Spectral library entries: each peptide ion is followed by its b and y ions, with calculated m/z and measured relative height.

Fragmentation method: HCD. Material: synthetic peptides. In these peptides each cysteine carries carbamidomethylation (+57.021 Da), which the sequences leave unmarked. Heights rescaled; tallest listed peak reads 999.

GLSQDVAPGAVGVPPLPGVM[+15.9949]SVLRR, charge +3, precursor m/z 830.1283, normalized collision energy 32
171.113 <103> = b2
175.119 <134> = y1
258.145 <46> = b3
386.203 <18> = b4
501.230 <81> = b5
515.795 <40> = y9 2+
600.299 <59> = b6
620.863 <17> = y11 2+
669.390 <349> = y12 2+
671.336 <57> = b7
718.924 <20> = y13 2+
747.435 <135> = y14 2+
796.969 <75> = y15 2+
832.487 <34> = y16 2+
860.998 <75> = y17 2+
896.447 <20> = b10
909.525 <999> = y18 2+
945.043 <362> = y19 2+
994.577 <75> = y20 2+
1030.583 <22> = y9
1052.091 <80> = y21 2+
1116.120 <27> = y22 2+
1337.772 <52> = y12

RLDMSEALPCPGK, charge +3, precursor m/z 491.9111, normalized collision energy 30
147.113 <159> = y1
204.134 <50> = y2
279.639 <308> = y5 2+
301.187 <723> = y3
302.150 <25> = b5 2+
336.181 <42> = y6 2+
385.219 <115> = b3
402.189 <30> = b7 2+
461.218 <94> = y4
516.260 <99> = b4
558.270 <999> = y5
603.292 <112> = b5
671.354 <108> = y6
732.334 <576> = b6
742.392 <127> = y7
803.372 <878> = b7
871.434 <27> = y8
916.456 <96> = b8

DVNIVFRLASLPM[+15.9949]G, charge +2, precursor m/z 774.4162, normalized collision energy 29
215.103 <39> = b2
223.075 <64> = y2
320.127 <999> = y3
329.146 <143> = b3
433.212 <60> = y4
442.230 <59> = b4
520.244 <16> = y5
541.298 <17> = b5
591.281 <6> = y6
844.468 <26> = b7
860.466 <26> = y8
957.552 <21> = b8
1007.534 <86> = y9
1028.589 <116> = b9
1106.603 <110> = y10
1115.621 <101> = b10
1219.687 <21> = y11
1228.705 <542> = b11